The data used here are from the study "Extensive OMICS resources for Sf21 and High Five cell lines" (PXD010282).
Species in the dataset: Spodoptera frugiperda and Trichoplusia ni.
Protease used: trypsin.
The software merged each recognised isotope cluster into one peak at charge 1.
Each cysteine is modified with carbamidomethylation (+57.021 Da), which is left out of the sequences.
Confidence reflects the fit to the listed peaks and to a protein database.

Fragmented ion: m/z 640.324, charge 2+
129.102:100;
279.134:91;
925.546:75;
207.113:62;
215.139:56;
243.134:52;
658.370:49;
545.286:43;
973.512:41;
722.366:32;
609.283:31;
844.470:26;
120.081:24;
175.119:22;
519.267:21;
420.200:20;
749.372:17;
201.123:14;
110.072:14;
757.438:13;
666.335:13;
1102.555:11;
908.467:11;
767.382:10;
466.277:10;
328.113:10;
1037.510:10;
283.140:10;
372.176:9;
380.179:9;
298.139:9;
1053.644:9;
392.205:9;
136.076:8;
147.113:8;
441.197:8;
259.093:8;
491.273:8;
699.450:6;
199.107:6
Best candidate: IEESVLGM(ox)VMR
Estimated probability: 0.55
Close rivals: IEESVLGMVM(ox)R 0.45
Same sequence; the site is what is uncertain.
Ion assignments (top candidate):
175.119  y1
215.139  a2
243.134  b2
372.176  b3
441.197  b4-H2O
545.286  y5-CH4SO
609.283  y5
658.370  y6-CH4SO
722.366  y6
757.438  y7-CH4SO
844.470  y8-CH4SO
908.467  y8
973.512  y9-CH4SO
1037.510  y9
1102.555  y10-CH4SO